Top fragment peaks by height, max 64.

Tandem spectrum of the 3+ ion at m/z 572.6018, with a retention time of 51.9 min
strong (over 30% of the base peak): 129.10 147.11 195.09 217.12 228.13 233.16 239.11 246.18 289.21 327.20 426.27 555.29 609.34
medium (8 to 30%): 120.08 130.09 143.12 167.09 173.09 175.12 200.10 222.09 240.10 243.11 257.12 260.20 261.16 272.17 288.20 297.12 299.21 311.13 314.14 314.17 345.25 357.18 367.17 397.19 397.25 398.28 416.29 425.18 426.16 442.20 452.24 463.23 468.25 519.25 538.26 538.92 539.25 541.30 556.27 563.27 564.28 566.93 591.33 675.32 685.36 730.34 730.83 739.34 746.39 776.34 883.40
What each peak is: 147.11 y1 +K; 397.25 y3 +LH; 609.34 y5 +PD; 746.39 y6 +H; 675.32 y12^2; 739.34 y13^2 +Q; 538.92 y14^3 +H; 239.11 b2 +TH; 367.17 b3 +Q; 129.10 y1-18; 130.09 y1-17; 591.33 y5-18; 730.34 y13-18^2; 730.83 y13-17^2; 776.34 b14-18^2; 566.93 parent-17^3; 463.23 int. HPDL; 539.25 y14^3 13C
Candidate sequences:
  THQAAC(+57.02)DSVHPDLHK: very likely
Modified residues: carbamidomethylation on C6; Monoisotopic mass: 1714.7846 Da; Share of listed intensity explained: 30%; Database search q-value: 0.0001; Order not fixed by the main ion series: A4-V9, P11-D12, L13-H14

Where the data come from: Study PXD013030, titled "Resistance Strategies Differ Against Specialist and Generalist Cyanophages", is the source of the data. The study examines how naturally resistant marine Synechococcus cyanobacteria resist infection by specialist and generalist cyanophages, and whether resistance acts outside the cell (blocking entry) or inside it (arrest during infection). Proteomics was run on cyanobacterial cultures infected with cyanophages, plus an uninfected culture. Experimental condition: organism: Synechococcus; treatment: cyanophage infection. The protease used was trypsin. The instrument in this experiment was Q Exactive; ions were fragmented by HCD.